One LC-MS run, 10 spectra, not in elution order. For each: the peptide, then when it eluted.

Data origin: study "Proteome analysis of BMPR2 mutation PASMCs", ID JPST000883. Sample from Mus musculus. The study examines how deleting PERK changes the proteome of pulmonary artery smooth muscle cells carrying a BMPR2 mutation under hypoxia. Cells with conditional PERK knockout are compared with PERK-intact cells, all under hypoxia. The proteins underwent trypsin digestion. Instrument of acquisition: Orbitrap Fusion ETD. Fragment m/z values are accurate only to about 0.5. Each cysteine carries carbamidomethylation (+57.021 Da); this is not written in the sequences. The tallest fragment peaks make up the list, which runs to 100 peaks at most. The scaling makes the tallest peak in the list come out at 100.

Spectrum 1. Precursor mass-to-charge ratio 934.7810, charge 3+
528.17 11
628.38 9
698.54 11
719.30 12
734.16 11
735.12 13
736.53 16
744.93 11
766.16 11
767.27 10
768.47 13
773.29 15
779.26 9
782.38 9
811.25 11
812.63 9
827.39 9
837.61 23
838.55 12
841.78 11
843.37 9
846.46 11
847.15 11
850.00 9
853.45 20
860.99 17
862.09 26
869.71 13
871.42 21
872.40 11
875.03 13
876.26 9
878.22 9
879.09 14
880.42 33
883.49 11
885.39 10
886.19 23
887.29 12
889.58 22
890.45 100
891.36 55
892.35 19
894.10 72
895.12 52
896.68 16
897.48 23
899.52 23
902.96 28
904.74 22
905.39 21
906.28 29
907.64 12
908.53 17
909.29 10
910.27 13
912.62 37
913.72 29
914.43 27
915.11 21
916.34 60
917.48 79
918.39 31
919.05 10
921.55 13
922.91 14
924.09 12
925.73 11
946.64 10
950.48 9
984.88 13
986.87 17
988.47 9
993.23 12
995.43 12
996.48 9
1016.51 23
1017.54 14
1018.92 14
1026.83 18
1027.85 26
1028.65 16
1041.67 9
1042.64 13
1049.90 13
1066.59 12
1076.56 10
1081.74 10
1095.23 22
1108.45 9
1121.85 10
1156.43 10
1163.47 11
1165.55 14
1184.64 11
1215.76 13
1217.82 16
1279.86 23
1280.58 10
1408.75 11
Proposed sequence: YRDMAEPAKETDHEIPTISGSTKPE
Confidence in the match: confident
Fragment ions: y13^2 = 698.54, b14^2 = 837.61, y24^3 = 880.42, b15^2 = 894.10, b8-H2O = 916.34, b17^2 = 993.23, y10 = 1016.51, y10 M+1 = 1017.54, y22^2 = 1184.64, b22^2 = 1215.76, b23^2 = 1279.86
Elution time: 31.1 minutes

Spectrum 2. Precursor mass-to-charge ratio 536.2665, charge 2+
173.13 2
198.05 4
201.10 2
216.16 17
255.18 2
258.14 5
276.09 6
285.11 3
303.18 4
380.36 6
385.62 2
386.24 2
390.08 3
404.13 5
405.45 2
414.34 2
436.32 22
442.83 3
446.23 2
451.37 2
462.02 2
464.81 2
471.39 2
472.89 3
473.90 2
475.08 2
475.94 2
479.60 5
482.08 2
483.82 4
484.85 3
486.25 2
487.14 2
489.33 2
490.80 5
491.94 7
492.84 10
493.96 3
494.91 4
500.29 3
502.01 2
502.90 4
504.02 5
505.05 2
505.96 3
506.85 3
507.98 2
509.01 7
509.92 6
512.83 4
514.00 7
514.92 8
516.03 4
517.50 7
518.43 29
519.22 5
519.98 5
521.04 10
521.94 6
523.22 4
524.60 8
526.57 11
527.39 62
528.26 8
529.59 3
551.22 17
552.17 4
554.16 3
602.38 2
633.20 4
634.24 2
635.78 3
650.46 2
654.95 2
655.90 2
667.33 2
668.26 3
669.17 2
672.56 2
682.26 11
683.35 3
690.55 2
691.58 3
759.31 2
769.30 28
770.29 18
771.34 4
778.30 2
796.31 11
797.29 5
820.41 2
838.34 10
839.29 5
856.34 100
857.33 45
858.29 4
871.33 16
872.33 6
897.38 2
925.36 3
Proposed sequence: SKSSMFQTR
Confidence in the match: confident
Fragment ions: b2-H2O = 198.05, b2 = 216.16, y2-H2O = 258.14, y2 = 276.09, b3-H2O = 285.11, b3 = 303.18, b4 = 390.08, y3 = 404.13, y8^2 = 492.84, b5 = 521.04, p-H2O^2 = 527.39, y4 = 551.22, y4 M+1 = 552.17, b6 = 668.26, y5 = 682.26, y5 M+1 = 683.35, y6 = 769.30, b7-H2O = 778.30, b7 = 796.31, b7 M+1 = 797.29, y7-H2O = 838.34, y7 = 856.34, y7 M+1 = 857.33, b8 = 897.38
Elution time: 14.4 minutes

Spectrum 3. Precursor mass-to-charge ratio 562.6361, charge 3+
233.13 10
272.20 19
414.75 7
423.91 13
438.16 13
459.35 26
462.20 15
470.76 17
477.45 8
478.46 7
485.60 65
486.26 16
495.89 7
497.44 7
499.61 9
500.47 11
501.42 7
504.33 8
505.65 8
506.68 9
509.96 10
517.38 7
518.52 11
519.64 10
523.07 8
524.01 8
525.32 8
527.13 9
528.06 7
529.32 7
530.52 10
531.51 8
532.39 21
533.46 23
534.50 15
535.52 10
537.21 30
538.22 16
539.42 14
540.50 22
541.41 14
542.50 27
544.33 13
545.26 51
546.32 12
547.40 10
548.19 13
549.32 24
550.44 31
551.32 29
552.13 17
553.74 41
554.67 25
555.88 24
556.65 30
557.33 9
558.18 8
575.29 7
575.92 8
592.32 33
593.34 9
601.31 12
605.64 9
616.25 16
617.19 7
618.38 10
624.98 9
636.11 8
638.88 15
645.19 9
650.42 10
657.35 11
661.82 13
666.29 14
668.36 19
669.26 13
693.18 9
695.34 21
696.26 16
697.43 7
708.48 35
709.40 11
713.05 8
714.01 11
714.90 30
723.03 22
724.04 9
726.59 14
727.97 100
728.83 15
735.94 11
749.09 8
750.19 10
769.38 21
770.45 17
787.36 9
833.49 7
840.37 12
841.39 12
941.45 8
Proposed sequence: IKKDPYTATMVGFSK
Confidence in the match: confident
Fragment ions: b7-H2O^2 = 414.75, b7^2 = 423.91, y4 = 438.16, b8^2 = 459.35, b9^2 = 509.96, y5 = 537.21, p-H2O^3 = 556.65, b10^2 = 575.29, y11^2 = 601.31, b11^2 = 624.98, y6 = 668.36, y13^2 = 723.03, y7 = 769.38, y8 = 840.37, y9 = 941.45
Elution time: 33.6 minutes

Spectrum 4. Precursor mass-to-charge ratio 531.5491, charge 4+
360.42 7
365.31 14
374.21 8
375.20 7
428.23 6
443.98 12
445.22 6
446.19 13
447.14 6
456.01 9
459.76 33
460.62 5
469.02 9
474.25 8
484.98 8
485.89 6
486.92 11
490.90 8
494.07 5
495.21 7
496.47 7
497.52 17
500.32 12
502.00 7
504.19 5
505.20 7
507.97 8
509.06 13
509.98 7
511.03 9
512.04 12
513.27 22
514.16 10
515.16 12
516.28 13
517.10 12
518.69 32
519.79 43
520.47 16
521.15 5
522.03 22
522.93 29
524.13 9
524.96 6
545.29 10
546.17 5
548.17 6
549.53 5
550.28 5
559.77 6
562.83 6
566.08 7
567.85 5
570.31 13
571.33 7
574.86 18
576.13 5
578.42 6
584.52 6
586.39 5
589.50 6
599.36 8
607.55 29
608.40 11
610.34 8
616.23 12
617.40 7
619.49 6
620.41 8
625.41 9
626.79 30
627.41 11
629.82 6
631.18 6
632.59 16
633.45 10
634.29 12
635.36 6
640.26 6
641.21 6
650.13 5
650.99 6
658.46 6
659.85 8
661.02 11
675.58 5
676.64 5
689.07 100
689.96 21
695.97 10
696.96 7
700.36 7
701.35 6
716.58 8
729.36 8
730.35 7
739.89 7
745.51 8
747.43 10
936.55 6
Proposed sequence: NLSFATIYDVLSTKPVLNK
Confidence in the match: confident
Fragment ions: y3 = 374.21, y12^3 = 459.76, y9^2 = 500.32, b9^2 = 513.27, b5-NH3 = 516.28, y5 = 570.31, y11^2 = 607.55, b6-H2O = 616.23, b6 = 634.29, b6 M+1 = 635.36, y12^2 = 689.07, b7 = 747.43
Elution time: 83.5 minutes

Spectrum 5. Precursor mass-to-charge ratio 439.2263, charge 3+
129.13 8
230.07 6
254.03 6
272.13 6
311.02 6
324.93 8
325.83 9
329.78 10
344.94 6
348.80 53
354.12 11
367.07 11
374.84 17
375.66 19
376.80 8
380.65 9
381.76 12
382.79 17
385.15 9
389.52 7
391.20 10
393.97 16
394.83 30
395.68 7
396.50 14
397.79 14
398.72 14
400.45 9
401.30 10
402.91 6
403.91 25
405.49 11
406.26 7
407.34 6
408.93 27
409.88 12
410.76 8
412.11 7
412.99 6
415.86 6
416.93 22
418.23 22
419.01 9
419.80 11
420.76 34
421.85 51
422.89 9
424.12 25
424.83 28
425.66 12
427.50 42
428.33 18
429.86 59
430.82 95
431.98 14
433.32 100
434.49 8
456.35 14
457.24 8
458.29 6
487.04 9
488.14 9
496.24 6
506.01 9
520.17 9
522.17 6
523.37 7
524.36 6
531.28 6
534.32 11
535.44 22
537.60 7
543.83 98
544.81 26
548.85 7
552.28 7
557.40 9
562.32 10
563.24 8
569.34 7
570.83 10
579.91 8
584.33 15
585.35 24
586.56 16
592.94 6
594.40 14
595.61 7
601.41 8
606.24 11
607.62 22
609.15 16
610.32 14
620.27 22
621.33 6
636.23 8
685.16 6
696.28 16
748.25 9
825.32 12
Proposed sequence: TKNFESGKNYK
Confidence in the match: confident
Fragment ions: y1-H2O = 129.13, b2 = 230.07, y6^2 = 348.80, b6^2 = 354.12, b7^2 = 382.79, y3 = 424.12, p-H2O^3 = 433.32, y8^2 = 487.04, y9^2 = 543.83, y4 = 552.28, b10^2 = 585.35, b5 = 620.27, b5 M+1 = 621.33, y6 = 696.28, y7 = 825.32
Elution time: 7.6 minutes

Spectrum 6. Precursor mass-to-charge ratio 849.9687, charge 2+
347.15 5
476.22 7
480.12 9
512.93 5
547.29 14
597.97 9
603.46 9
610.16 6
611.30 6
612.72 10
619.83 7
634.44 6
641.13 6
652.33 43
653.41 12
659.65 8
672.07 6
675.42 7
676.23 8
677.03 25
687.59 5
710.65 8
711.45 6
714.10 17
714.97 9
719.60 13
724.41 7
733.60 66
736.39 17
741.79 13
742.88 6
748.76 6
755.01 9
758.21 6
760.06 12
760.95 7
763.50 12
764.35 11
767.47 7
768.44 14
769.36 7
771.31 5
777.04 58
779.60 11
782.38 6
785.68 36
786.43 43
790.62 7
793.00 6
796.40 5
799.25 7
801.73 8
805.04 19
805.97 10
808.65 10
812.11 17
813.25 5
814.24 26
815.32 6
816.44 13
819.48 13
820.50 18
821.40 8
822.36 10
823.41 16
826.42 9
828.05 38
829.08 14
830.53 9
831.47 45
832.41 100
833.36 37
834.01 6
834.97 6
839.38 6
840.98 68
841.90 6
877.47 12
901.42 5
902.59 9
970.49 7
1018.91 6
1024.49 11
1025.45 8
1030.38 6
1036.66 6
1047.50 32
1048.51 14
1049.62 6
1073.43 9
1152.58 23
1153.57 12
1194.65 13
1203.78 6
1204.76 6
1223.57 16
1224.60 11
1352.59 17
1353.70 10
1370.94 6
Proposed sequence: TAVSHRPGAFKAELSK
Confidence in the match: confident
Fragment ions: y3 = 347.15, y4 = 476.22, y5 = 547.29, b6 = 652.33, b6 M+1 = 653.41, y6 = 675.42, b14^2 = 733.60, b15^2 = 777.04, y7 = 822.36, p-H2O^2 = 840.98, b9 = 877.47, b10 = 1024.49, b10 M+1 = 1025.45, y10 = 1047.50, y10 M+1 = 1048.51, b11 = 1152.58, b11 M+1 = 1153.57, y11 = 1203.78, b12 = 1223.57, b12 M+1 = 1224.60, b13 = 1352.59, b13 M+1 = 1353.70
Elution time: 16.1 minutes

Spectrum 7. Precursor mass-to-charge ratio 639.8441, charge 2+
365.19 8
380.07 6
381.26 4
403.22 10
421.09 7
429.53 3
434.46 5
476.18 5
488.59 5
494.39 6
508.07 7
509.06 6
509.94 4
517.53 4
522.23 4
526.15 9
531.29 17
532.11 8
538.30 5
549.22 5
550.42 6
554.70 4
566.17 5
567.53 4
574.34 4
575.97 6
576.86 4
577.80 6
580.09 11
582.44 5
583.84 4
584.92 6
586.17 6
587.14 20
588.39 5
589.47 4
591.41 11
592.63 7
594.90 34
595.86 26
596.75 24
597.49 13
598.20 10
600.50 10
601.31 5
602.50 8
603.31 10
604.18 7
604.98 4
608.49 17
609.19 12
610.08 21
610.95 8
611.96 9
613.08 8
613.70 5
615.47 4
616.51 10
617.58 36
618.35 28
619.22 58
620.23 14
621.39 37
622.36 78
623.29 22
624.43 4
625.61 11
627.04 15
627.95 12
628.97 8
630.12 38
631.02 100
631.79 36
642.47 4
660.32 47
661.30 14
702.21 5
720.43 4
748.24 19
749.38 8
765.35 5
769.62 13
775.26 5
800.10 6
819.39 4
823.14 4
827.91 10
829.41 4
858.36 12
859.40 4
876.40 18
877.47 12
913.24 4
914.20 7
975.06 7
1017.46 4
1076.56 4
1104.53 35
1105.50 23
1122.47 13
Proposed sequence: FVRTDEKVER
Confidence in the match: confident
Fragment ions: y3 or b3 = 403.22, a4 = 476.18, y4 = 531.29, y4 M+1 = 532.11, b5 = 619.22, b5 M+1 = 620.23, p-H2O^2 = 631.02, y5 = 660.32, y5 M+1 = 661.30, b6 = 748.24, b6 M+1 = 749.38, y6 = 775.26, b7-H2O or y7-H2O = 858.36, y7 or b7 = 876.40, a9 = 1076.56, b9 = 1104.53, b9 M+1 = 1105.50
Elution time: 9.7 minutes

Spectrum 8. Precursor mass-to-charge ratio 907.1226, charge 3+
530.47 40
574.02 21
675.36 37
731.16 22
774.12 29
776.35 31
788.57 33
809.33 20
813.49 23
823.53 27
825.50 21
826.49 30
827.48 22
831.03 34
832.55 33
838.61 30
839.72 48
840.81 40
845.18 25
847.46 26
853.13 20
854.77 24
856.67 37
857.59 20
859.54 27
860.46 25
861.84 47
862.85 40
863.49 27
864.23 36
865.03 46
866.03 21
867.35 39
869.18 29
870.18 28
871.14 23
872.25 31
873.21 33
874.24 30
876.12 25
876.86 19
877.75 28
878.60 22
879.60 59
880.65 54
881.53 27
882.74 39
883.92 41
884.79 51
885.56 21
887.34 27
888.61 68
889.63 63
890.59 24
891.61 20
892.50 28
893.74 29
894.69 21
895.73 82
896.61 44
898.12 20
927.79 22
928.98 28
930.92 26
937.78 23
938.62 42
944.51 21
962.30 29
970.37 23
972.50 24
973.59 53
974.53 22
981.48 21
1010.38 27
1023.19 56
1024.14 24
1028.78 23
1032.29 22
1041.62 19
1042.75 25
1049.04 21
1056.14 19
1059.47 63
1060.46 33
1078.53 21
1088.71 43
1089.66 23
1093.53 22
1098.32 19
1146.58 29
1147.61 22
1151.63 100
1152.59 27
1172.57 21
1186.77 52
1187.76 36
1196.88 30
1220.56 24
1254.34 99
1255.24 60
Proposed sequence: VLDSEMVAVVTDKWSPWTWAGSVR
Confidence in the match: confident
Fragment ions: y6 or b6 = 675.36, y12^2 = 731.16, y7 = 776.35, y13^2 = 788.57, b15^2 = 831.03, b16^2 = 879.60, y15^2 = 888.61, b9 = 944.51, y8 = 962.30, b17^2 = 972.50, y17^2 = 973.59, y18^2 or b18^2 = 1023.19, y9 = 1059.47, y9 M+1 = 1060.46, y19^2 = 1088.71, y10 = 1146.58, y10 M+1 = 1147.61, b20^2 = 1151.63, y21^2 = 1196.88, y22^2 = 1254.34
Elution time: 87.1 minutes

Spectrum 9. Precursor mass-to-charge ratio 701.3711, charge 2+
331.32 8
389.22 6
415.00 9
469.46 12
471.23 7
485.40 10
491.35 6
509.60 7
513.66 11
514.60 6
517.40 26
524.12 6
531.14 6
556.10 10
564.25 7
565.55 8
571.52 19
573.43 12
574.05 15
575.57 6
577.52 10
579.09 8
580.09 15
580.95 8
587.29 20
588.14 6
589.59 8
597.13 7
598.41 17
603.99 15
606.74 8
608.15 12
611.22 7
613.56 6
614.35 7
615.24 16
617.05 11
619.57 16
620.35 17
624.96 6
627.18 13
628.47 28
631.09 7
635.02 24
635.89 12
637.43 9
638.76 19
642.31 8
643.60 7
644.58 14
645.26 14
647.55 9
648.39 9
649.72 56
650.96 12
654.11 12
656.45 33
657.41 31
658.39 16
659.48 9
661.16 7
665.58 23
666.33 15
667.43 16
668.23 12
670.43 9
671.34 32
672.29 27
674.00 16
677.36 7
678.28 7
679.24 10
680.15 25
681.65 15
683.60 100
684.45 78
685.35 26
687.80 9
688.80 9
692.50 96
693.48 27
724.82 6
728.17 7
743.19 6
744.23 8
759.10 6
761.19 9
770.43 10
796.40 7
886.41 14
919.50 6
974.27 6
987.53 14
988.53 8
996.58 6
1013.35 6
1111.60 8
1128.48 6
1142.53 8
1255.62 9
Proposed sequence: LEGDNIQDKNKK
Confidence in the match: confident
Fragment ions: y3 = 389.22, b4 = 415.00, y4 = 517.40, b6 = 642.31, p-H2O^2 = 692.50, b7 = 770.43, y8 = 987.53, y8 M+1 = 988.53, b9-NH3 = 996.58, b9 = 1013.35, y10-NH3 = 1142.53, b11 = 1255.62
Elution time: 7.2 minutes

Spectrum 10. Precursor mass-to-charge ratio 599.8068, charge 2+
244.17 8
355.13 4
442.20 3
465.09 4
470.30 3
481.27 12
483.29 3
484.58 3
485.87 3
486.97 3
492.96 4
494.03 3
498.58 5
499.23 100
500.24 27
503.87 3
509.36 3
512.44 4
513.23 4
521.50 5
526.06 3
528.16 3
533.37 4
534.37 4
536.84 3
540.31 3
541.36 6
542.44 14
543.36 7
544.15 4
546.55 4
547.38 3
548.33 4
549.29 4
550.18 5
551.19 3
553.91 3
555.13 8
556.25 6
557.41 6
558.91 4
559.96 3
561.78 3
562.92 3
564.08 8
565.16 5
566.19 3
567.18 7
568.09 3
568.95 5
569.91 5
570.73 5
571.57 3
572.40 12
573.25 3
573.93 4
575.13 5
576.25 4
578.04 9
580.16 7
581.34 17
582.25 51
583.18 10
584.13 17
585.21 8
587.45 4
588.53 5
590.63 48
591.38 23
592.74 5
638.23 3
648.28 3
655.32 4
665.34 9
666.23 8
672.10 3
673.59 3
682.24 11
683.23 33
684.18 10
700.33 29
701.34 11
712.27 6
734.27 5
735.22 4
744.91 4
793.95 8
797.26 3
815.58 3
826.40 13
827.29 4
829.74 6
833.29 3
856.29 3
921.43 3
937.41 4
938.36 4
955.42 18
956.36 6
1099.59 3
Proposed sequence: VGSENNVPGTPK
Confidence in the match: confident
Fragment ions: b4-H2O = 355.13, y5-H2O = 481.27, y5 = 499.23, y5 M+1 = 500.24, y6-NH3 = 581.34, b6-NH3 = 584.13, b6-NH3 M+1 = 585.21, p-H2O^2 = 590.63, b7-H2O = 682.24, b7-NH3 = 683.23, b7-NH3 M+1 = 684.18, b7 = 700.33, b7 M+1 = 701.34, b8 = 797.26, y8 = 826.40, y8 M+1 = 827.29, y9 or b10 = 955.42, y11 = 1099.59
Elution time: 13.2 minutes